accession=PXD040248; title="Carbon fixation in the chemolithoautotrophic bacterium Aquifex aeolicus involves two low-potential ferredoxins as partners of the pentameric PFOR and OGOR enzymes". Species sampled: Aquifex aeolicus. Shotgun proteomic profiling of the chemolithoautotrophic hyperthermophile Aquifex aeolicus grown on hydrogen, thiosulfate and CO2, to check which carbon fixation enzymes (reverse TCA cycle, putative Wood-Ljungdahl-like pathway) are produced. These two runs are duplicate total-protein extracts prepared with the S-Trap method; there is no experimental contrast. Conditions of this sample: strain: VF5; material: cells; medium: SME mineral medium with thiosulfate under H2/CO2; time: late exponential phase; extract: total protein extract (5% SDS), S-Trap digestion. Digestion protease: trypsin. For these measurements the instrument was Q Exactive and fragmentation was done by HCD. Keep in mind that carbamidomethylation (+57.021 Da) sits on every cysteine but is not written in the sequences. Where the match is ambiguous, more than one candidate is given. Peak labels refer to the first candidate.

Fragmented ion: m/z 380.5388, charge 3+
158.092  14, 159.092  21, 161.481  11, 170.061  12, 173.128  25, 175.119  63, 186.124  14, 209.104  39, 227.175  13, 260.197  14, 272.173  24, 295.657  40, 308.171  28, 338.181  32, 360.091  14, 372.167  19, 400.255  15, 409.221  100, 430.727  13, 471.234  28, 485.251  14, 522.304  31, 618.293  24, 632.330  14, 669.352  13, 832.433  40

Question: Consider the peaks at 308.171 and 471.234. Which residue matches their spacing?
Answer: Difference 163.063, in line with tyrosine (Y) (residue mass 163.063).

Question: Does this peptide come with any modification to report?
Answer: No, nothing to report.

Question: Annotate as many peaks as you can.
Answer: [(175.119, "y(1) +R"), (338.181, "y(2) +Y"), (409.221, "y(3) +A"), (522.304, "y(4) +L"), (832.433, "y(6) +YF"), (485.251, "y(7)^2 +H"), (308.171, "b(3) +VAH"), (471.234, "b(4) +Y"), (158.092, "y(1)-17"), (209.104, "int. AH"), (372.167, "int. AHY")]

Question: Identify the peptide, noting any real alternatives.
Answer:
* VAHYFLAYR	99%

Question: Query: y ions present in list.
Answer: y1, y2, y3, y4, y6 and y7.

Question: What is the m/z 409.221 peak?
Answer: The identity of the m/z 409.221 peak is y(3): the last 3 residues (AYR), charge 1+.